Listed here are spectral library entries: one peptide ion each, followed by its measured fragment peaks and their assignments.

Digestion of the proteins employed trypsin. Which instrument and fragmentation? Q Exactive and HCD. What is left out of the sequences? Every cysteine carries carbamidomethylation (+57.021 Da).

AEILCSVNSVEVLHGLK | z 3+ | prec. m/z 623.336
BEGIN PEAKS
pic 102.056 / 29 imm. E
pic 110.072 / 12 imm. H
pic 120.081 / 26
pic 131.118 / 12
pic 133.043 / 14 imm. C(cam)
pic 136.076 / 32
pic 141.102 / 9
pic 147.113 / 15 y1
pic 155.081 / 16
pic 157.133 / 9
pic 159.113 / 11 y3^2
pic 169.097 / 9
pic 173.092 / 62 a2
pic 175.120 / 10
pic 187.072 / 9
pic 199.180 / 26 internal IL-CO
pic 201.087 / 100 b2
pic 202.087 / 16
pic 215.139 / 12
pic 227.175 / 12 internal IL
pic 232.142 / 14
pic 242.150 / 20
pic 244.094 / 14
pic 247.108 / 24
pic 248.071 / 13 internal CS
pic 265.119 / 45
pic 270.146 / 9
pic 274.123 / 17 internal LC
pic 275.101 / 11
pic 293.112 / 12
pic 314.172 / 35 b3
pic 317.219 / 17 y3
pic 329.129 / 15 internal CSV-H2O
pic 331.127 / 14
pic 343.151 / 9
pic 346.142 / 10
pic 347.137 / 10 internal CSV
pic 369.200 / 15
pic 430.193 / 9 internal NSVE
pic 440.236 / 31
pic 454.279 / 22 y4
pic 539.307 / 32 y10-H2O^2
pic 567.362 / 17 y5
pic 575.823 / 43
pic 641.359 / 9 y12^2
pic 652.394 / 19
pic 666.437 / 14 y6
pic 710.359 / 10
pic 712.865 / 11 y13-NH3^2
pic 721.379 / 28 y13^2
pic 753.870 / 9
pic 777.915 / 15 y14^2
pic 795.474 / 38 y7
pic 815.450 / 22
pic 872.508 / 10
pic 894.536 / 18 y8
pic 930.481 / 28
pic 981.571 / 28 y9
pic 1053.590 / 16
pic 1077.552 / 49
pic 1095.616 / 49 y10
pic 1176.612 / 11
pic 1194.690 / 12 y11
pic 1281.727 / 22 y12
END PEAKS
How sure: 99%

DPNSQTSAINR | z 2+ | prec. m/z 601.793
BEGIN PEAKS
pic 129.066 / 10
pic 129.102 / 34
pic 130.087 / 13
pic 136.076 / 100
pic 147.113 / 27
pic 175.119 / 20 y1
pic 185.092 / 31 a2
pic 199.072 / 20
pic 211.122 / 10
pic 212.103 / 20
pic 213.087 / 20 b2
pic 215.140 / 9
pic 228.134 / 10
pic 230.114 / 70
pic 239.114 / 36
pic 240.094 / 28
pic 247.108 / 10
pic 248.161 / 26
pic 254.150 / 14
pic 261.155 / 15
pic 274.187 / 10
pic 282.145 / 25
pic 283.148 / 28
pic 289.162 / 15 y2
pic 317.147 / 18 internal SQT
pic 319.198 / 13
pic 327.130 / 12 b3
pic 353.182 / 18
pic 354.185 / 27
pic 357.155 / 11
pic 358.140 / 41
pic 362.135 / 26
pic 385.150 / 8
pic 386.130 / 10
pic 396.152 / 9 b4-H2O
pic 400.258 / 12
pic 402.247 / 10 y3
pic 403.177 / 11
pic 414.162 / 15 b4
pic 414.271 / 18
pic 415.275 / 47
pic 427.240 / 8
pic 455.233 / 18
pic 473.284 / 13 y4
pic 514.196 / 16
pic 535.766 / 9 y10-NH3^2
pic 544.285 / 11 y10^2
pic 560.317 / 33 y5
pic 573.229 / 11
pic 583.221 / 10
pic 583.329 / 33
pic 584.199 / 11
pic 584.316 / 33
pic 585.300 / 10
pic 592.795 / 11 precursor-H2O^2
pic 593.290 / 15
pic 661.364 / 64 y6
pic 772.390 / 9 y7-NH3
pic 789.422 / 35 y7
pic 828.385 / 21
pic 876.455 / 50 y8
pic 941.474 / 11
pic 990.496 / 27 y9
pic 1056.516 / 9
END PEAKS
How sure: 99%

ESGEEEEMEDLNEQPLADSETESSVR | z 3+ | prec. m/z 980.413
BEGIN PEAKS
pic 101.071 / 7 imm. Q
pic 102.056 / 6 a1
pic 129.066 / 3
pic 143.395 / 5
pic 175.119 / 7 y1
pic 183.149 / 21 internal PL-CO
pic 187.071 / 8 internal GE
pic 211.144 / 15 internal PL
pic 226.083 / 4 internal NE-H2O
pic 240.098 / 6 internal EQ-H2O
pic 244.093 / 10 internal NE
pic 258.109 / 6 internal EQ
pic 259.092 / 7 internal EE
pic 274.103 / 4 b3
pic 282.182 / 7 internal PLA
pic 301.491 / 3
pic 361.220 / 5 y3
pic 372.154 / 8 internal NEQ
pic 385.136 / 7 b4-H2O
pic 388.134 / 5 internal EEE
pic 397.210 / 9 internal PLAD
pic 403.146 / 5 b4
pic 448.254 / 10 y4
pic 472.206 / 6 internal EDLN
pic 514.177 / 6 b5-H2O
pic 532.188 / 5 b5
pic 577.293 / 6 y5
pic 583.237 / 4
pic 601.245 / 4
pic 616.308 / 4
pic 625.215 / 3
pic 636.810 / 5 y12-H2O^2
pic 643.218 / 8 b6-H2O
pic 645.813 / 45 y12^2
pic 661.232 / 9 b6
pic 678.340 / 14 y6
pic 700.837 / 9 y13-H2O^2
pic 732.293 / 5
pic 761.282 / 4
pic 772.259 / 8 b7-H2O
pic 790.271 / 11 b7
pic 807.384 / 8 y7
pic 861.337 / 3
pic 876.413 / 3 y8-H2O
pic 894.418 / 26 y8
pic 903.300 / 6 b8-H2O
pic 921.316 / 10 b8
pic 991.419 / 3 y9-H2O
pic 1009.445 / 43 y9
pic 1032.344 / 5 b9-H2O
pic 1050.362 / 6 b9
pic 1080.482 / 48 y10
pic 1147.387 / 4 b10-H2O
pic 1165.388 / 14 b10
pic 1193.569 / 13 y11
pic 1260.469 / 5 b11-H2O
pic 1272.613 / 6 y12-H2O
pic 1278.474 / 7 b11
pic 1290.621 / 100 y12
pic 1392.497 / 4 b12
pic 1401.641 / 4 y13-NH3
pic 1418.688 / 5 y13
pic 1521.564 / 6 b13
pic 1649.608 / 4 b14
END PEAKS
How sure: 99%